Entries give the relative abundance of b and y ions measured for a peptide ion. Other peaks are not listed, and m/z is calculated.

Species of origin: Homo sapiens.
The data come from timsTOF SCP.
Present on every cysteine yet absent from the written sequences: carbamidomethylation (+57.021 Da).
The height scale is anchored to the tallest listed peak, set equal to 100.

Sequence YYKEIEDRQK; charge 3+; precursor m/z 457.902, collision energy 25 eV
pico 459.238 intens. 76 y7^2+
pico 523.285 intens. 100 y8^2+
pico 546.299 intens. 49 y4
pico 604.817 intens. 87 y9^2+
pico 675.342 intens. 81 y5
pico 788.426 intens. 59 y6
pico 917.469 intens. 55 y7

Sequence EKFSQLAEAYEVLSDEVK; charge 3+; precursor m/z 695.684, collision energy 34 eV
pico 467.237 intens. 100 b8^2+
pico 541.274 intens. 93 y9^2+
pico 577.283 intens. 66 y5
pico 676.833 intens. 31 y12^2+
pico 690.367 intens. 55 y6
pico 789.435 intens. 36 y7
pico 804.425 intens. 35 b7
pico 918.478 intens. 23 y8

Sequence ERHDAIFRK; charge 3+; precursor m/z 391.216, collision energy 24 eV
pico 269.622 intens. 100 b4^2+
pico 282.187 intens. 58 y4^2+
pico 303.214 intens. 60 y2
pico 305.141 intens. 83 b5^2+
pico 423.210 intens. 44 b3
pico 450.282 intens. 48 y3
pico 513.267 intens. 39 b8^2+
pico 521.799 intens. 48 y8^2+
pico 538.237 intens. 56 b4
pico 563.366 intens. 37 y4
pico 609.274 intens. 26 b5
pico 634.404 intens. 46 y5

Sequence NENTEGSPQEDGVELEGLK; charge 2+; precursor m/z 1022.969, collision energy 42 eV
pico 317.218 intens. 67 y3
pico 358.136 intens. 34 b3
pico 446.261 intens. 46 y4
pico 459.183 intens. 59 b4
pico 559.345 intens. 36 y5
pico 588.226 intens. 18 b5
pico 645.247 intens. 25 b6
pico 688.388 intens. 53 y6
pico 732.279 intens. 100 b7
pico 844.477 intens. 42 y8
pico 957.391 intens. 39 b9
pico 959.504 intens. 21 y9
pico 1201.460 intens. 24 b11
pico 1313.658 intens. 33 y12